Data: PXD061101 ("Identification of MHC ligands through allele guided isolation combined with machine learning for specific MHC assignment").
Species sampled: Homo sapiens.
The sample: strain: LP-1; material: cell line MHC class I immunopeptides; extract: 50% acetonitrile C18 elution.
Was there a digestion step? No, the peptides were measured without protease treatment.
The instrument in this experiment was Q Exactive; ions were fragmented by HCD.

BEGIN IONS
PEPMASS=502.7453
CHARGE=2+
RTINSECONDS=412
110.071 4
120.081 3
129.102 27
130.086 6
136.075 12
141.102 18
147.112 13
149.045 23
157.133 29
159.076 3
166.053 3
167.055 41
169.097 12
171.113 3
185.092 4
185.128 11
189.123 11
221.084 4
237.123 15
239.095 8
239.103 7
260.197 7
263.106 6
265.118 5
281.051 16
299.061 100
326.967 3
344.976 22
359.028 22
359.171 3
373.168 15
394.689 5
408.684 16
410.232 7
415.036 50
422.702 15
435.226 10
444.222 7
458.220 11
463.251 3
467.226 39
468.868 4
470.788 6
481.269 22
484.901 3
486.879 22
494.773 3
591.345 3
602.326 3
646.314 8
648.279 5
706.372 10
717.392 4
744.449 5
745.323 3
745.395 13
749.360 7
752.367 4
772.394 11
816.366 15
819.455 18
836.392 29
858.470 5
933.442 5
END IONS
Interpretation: APSM[Oxidation]DRAAVA (0.99)
Precursor mass error: +0.4 ppm
Bond coverage: 7 of 9
Protein match: Cytosolic 5'-nucleotidase 3A (NT5C3A, Q9H0P0)
Protein's organism: Homo sapiens
Measured neutral mass: 1003.476 Da
Stretches of unproven order: D5-A7
Labelled peaks: a2 141.102, b2 169.097, y2-H2O 171.113, y2 189.123, b7^2+ 373.168, b8^2+ 408.684, y9-CH4SO^2+ 435.226, b9^2+ 458.220, y9^2+ 467.226, y6 602.326, b7 745.323, y7 749.360, b8-CH4SO 752.367, y8-CH4SO 772.394, b8 816.366, y8 836.392, y9 933.442